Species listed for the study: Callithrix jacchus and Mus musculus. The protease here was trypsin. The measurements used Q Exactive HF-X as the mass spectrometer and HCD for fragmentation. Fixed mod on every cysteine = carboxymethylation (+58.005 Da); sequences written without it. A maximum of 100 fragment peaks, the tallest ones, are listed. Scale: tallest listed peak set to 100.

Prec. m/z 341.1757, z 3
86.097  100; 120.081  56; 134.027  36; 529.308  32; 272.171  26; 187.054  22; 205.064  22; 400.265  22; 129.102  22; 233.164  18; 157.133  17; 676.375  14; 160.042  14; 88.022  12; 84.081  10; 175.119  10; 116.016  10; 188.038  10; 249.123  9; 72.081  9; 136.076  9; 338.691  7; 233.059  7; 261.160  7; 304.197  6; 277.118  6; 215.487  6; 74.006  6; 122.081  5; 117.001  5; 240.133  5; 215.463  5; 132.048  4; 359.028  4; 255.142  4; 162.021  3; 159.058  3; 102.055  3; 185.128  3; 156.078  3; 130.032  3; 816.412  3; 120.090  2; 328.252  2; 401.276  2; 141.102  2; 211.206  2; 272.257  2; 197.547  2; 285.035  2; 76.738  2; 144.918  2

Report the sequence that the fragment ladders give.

The 3+ precursor at m/z 341.1757 corresponds to a neutral mass of 1020.505 Da.

The y-ion series, read from the C-terminus, with a start of 19.018 (water plus a proton):
y1 175.119: +156.101 = R
y2 272.171: +97.052 = P
y3 400.265: +128.094 = K
y4 529.308: +129.043 = E
y5 676.375: +147.067 = F
What is left from the last y ion to MH+: 345.14 = an open gap

Sequence with mass gaps: [345.14 Da]FEKPR.

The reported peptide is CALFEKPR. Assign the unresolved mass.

Gap 345.14 -> C[Carboxymethyl]AL (345.136)
Peptide mass: 1020.506 Da (calculated).

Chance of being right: 0.99
Annotation: y_1 at 175.119; y_2 at 272.171; y_3 at 400.265; y_4 at 529.308; y_5 at 676.375; y_5++ at 338.691; b_2 at 233.059; y_2-NH3 at 255.142; a_1 at 134.027; a_2 at 205.064; int. AL-CO at 157.133; int. AL at 185.128; int. LF-CO at 233.164; int. FE-CO at 249.123; int. LF at 261.160; int. FE at 277.118; immonium K-NH3 at 84.081; immonium L/I at 86.097; immonium E at 102.055; immonium F at 120.081